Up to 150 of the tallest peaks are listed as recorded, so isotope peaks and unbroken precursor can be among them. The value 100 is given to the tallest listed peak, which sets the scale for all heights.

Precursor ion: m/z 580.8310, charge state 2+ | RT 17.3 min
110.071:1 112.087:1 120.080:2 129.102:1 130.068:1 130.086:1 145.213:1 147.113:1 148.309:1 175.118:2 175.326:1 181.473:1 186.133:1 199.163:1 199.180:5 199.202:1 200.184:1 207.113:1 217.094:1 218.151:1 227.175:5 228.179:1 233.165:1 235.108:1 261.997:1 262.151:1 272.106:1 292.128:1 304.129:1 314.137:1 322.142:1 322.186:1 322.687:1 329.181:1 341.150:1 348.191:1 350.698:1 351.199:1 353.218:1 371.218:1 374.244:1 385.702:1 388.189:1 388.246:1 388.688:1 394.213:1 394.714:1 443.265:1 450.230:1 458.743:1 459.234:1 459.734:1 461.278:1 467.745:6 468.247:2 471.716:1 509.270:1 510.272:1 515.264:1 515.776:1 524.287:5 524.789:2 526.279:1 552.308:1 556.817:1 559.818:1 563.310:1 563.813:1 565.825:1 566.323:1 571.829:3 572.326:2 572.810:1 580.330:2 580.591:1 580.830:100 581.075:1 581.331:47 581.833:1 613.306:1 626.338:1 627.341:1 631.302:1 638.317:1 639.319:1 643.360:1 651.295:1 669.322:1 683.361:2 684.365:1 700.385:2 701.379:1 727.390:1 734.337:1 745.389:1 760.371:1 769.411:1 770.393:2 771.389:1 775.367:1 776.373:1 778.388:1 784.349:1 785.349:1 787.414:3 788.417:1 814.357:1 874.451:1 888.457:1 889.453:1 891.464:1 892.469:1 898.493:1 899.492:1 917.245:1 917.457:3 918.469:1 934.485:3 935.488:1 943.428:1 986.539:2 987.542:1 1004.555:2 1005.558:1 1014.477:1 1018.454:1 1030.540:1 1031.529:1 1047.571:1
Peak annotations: precursor 2+ = 580.830, precursor 2+ 13C = 581.331, y9 2+ = 467.745, y10 2+ = 524.287, a2 = 199.180, b2 = 227.175, y9-NH3 = 917.457, y9 = 934.485, precursor-H2O 2+ = 571.829, y8 = 787.414, y9 2+ 13C = 468.247, y8-NH3 = 770.393, y1 = 175.118, y7-NH3 = 683.361, precursor-H2O 2+ 13C = 572.326, b10 = 986.539, y10 2+ 13C = 524.789, y7 = 700.385, imm F = 120.080, y8 2+ = 394.213, y7 2+ = 350.698, y6 = 643.360, y6-NH3 = 626.338, y9 13C = 935.488, y10-NH3 = 1030.540, b3 = 374.244, y9-NH3 2+ = 459.234, int. FS-CO = 207.113, int. FS = 235.108, y6 2+ = 322.186, y9-H2O 2+ = 458.743, b10 13C = 987.542, imm R-NH3 = 112.087, y9-NH3 2+ 13C = 459.734, y8 13C = 788.417, y10 = 1047.571, y8-NH3 13C = 771.389, y8 2+ 13C = 394.714, y3-NH3 = 371.218, y7-NH3 13C = 684.365, y7 2+ 13C = 351.199, y8-NH3 2+ = 385.702, b2 13C = 228.179, y3 = 388.246, y8-H2O = 769.411, int. FSG = 292.128, y6-NH3 13C = 627.341, y10-NH3 2+ = 515.776, y6 2+ 13C = 322.687, precursor 2+ 13C2 = 581.833, a2 13C = 200.184, b4 = 461.278, b4-H2O = 443.265, int. LFS = 348.191
Best candidate: ILFSGPSAGRR (prob. 50%); alternatively LLFSGPSAGRR (prob. 50%)
The sequence fits with Ile and with Leu.

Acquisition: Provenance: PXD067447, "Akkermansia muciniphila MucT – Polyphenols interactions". The origin of the sample is Akkermansia muciniphila ATCC BAA-835. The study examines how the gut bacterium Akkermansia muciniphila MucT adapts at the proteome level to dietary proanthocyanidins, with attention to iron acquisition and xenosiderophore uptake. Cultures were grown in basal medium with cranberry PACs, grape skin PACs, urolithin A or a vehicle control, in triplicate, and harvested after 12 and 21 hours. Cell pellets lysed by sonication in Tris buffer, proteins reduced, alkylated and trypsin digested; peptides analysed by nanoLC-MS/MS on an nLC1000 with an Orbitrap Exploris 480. Experimental condition: strain: MucT (ATCC BAA-835); material: cells; medium: basal medium; treatment: vehicle control; time: 21 h. Protease used: trypsin. The measurements used Orbitrap Exploris 480 as the mass spectrometer and HCD for fragmentation.